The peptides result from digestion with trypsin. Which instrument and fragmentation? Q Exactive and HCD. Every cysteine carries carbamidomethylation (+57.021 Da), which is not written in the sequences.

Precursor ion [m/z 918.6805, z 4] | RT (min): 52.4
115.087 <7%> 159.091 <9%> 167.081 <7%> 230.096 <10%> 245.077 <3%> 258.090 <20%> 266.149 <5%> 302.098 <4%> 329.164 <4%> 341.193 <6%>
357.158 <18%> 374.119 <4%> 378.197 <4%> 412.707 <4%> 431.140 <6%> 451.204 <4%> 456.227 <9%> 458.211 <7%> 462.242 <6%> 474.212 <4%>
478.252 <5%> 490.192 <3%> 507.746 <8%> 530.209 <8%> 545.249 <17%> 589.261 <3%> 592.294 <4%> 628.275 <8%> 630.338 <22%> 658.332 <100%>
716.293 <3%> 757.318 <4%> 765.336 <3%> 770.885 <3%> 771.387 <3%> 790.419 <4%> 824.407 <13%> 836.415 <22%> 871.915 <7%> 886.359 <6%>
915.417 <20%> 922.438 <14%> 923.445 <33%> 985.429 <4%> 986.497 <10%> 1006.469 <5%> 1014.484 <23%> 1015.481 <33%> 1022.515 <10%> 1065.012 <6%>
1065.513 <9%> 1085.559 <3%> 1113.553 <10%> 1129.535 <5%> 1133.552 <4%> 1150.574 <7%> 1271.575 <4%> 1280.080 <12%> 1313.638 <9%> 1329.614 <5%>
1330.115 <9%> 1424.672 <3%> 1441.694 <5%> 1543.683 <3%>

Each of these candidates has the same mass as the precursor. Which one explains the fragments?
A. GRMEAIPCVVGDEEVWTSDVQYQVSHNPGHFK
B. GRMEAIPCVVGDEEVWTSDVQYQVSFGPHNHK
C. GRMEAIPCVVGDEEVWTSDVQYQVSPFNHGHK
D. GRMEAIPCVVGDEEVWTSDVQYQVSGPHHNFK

GRMEAIPCVVGDEEVWTSDVQYQVSPFNHGHK, option C.

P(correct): 99%
Assigned peaks: 658.332 = b6 | 923.445 = y8 | 1015.481 = y17++ | 1014.484 = b9 | 630.338 = a6 | 836.415 = y7 | 258.090 = internal PC | 915.417 = b8 | 357.158 = internal PCV | 545.249 = b5 | 922.438 = y16++ | 1280.080 = y22++ | 986.497 = a9 | 1022.515 = y9 | 1113.553 = b10 | 230.096 = internal PC-CO | 1313.638 = y11 | 1065.513 = y18++ iso1 | 456.227 = internal PCVV | 1330.115 = y23++ iso1 | 159.091 = Imm-W | 628.275 = internal PCVVGD | 507.746 = b9++ | 871.915 = y15++ | 1150.574 = y10 | 458.211 = b8++ | 1065.012 = y18++ | 341.193 = y3 | 431.140 = internal GDEE | 478.252 = y4 | 1329.614 = y23++ | 1441.694 = y12 | 1006.469 = y17-H2O++ | 1129.535 = y19++ | 1133.552 = y10-NH3 | 378.197 = b7++ | 592.294 = y5 | 474.212 = b4 | 1271.575 = y22-NH3++ | 374.119 = internal DEE | 302.098 = internal GDE | 771.387 = y13++ iso1 | 770.885 = y13++ | 490.192 = internal WTSD | 1424.672 = y12-NH3 | 245.077 = internal DE | 1085.559 = a10 | 1543.683 = b14